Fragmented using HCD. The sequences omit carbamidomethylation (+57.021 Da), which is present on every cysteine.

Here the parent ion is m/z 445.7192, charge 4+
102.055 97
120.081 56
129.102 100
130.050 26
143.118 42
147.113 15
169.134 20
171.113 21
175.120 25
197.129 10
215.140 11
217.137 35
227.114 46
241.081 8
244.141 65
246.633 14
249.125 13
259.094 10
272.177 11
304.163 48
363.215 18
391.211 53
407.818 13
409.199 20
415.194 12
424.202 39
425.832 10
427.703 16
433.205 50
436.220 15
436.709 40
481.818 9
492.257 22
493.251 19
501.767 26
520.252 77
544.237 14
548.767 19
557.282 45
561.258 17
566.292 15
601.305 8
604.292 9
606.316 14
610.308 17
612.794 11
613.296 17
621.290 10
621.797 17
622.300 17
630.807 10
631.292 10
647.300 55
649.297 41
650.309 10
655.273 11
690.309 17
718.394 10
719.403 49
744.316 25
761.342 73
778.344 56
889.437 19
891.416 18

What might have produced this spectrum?
SRFEEEIKAEQEER - 99%

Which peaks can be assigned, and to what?
m/z 102.055: imm E
m/z 520.252: b4
m/z 761.342: y6
m/z 244.141: b2
m/z 120.081: imm F
m/z 778.344: b6
m/z 391.211: b3
m/z 433.205: y3
m/z 304.163: y2
m/z 227.114: b2-NH3
m/z 557.282: y9-H2O^2
m/z 649.297: b5
m/z 436.709: y7-NH3^2
m/z 501.767: y8^2
m/z 744.316: y6-NH3
m/z 175.120: y1
m/z 492.257: a4
m/z 493.251: y8-NH3^2
m/z 889.437: y7
m/z 363.215: a3
m/z 891.416: b7
m/z 561.258: y4
m/z 622.300: y10-NH3^2
m/z 610.308: b10^2
m/z 690.309: y5
m/z 621.797: y10-H2O^2
m/z 436.220: y7-H2O^2
m/z 566.292: y9^2
m/z 544.237: y4-NH3
m/z 415.194: y3-H2O
m/z 259.094: internal EE
m/z 630.807: y10^2
m/z 631.292: b5-H2O
m/z 241.081: internal EE-H2O
m/z 601.305: b10-H2O^2

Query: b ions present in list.
b2, b3, b4, b5, b6, b7 and b10.

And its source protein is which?
EF-hand domain-containing protein D2 (EFHD2, Q96C19), residues 205 to 218.

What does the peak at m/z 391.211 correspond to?
The ion observed at m/z 391.211 is b3. It represents the first 3 residues (SRF), charge 1+.

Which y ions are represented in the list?
y1, y2, y3, y4, y5, y6, y7, y8, y9 and y10.